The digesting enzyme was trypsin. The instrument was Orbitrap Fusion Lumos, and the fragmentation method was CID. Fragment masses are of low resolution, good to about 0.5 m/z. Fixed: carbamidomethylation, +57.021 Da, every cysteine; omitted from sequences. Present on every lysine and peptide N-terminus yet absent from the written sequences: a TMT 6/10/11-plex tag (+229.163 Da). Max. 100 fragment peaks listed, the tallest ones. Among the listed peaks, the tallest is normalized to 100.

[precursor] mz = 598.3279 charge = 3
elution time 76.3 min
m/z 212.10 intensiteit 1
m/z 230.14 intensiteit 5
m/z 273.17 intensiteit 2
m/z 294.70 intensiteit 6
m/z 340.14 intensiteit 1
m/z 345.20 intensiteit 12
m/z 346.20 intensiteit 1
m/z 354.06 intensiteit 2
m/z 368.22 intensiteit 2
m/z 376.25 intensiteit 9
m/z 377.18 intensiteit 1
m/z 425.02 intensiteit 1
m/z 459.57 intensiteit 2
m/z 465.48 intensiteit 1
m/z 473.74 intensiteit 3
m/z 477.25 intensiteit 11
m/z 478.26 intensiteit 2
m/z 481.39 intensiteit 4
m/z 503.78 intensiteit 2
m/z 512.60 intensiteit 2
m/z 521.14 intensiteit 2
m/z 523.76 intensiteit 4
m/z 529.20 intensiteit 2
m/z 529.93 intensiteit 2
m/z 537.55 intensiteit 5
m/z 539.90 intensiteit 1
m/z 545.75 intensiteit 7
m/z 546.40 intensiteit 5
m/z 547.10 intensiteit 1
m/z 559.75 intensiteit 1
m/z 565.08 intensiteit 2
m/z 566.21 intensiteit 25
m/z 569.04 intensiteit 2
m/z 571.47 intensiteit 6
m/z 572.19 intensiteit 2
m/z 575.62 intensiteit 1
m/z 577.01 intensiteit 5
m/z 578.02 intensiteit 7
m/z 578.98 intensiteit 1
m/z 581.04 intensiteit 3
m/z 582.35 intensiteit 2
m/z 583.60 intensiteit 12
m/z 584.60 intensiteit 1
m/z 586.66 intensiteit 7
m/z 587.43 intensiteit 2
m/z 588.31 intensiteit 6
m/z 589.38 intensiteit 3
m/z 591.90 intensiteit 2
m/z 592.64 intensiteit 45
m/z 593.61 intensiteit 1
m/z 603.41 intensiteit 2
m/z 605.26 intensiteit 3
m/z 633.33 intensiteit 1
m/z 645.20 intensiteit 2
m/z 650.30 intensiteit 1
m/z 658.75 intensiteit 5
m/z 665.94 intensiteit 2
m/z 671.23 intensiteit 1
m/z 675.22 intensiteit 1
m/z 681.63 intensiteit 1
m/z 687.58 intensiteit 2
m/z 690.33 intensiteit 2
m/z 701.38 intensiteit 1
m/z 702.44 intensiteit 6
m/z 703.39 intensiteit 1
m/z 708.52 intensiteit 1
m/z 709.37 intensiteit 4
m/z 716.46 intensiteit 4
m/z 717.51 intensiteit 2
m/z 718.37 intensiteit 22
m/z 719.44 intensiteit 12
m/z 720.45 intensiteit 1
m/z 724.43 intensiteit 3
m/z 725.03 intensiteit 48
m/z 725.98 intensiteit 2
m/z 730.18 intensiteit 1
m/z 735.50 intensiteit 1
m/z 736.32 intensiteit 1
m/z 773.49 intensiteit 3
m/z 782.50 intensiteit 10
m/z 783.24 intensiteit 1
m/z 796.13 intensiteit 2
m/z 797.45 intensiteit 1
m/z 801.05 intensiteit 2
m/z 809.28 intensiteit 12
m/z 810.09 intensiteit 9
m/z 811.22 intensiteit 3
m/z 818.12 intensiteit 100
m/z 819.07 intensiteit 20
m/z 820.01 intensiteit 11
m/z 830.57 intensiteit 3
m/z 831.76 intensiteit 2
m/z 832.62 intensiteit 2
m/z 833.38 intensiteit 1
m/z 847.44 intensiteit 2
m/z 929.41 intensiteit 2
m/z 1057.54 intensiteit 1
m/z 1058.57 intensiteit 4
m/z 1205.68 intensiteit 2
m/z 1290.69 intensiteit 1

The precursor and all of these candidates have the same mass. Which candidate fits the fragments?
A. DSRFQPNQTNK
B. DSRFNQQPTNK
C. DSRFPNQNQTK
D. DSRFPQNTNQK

DSRFPNQNQTK (C).

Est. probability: 99%
Interpreted peaks: 345.20 is b1, 376.25 is y1, 377.18 is y1 isotope, 473.74 is b6++, 477.25 is y2, 478.26 is y2 isotope, 481.39 is y6++, 529.93 is y7++, 592.64 is precursor-H2O+++, 605.26 is y3, 658.75 is b9++, 702.44 is y4-NH3, 703.39 is y4-NH3 isotope, 709.37 is b10++, 718.37 is b4-NH3, 719.44 is y4, 720.45 is y4 isotope, 725.03 is y10++, 929.41 is b6-NH3, 1058.57 is y7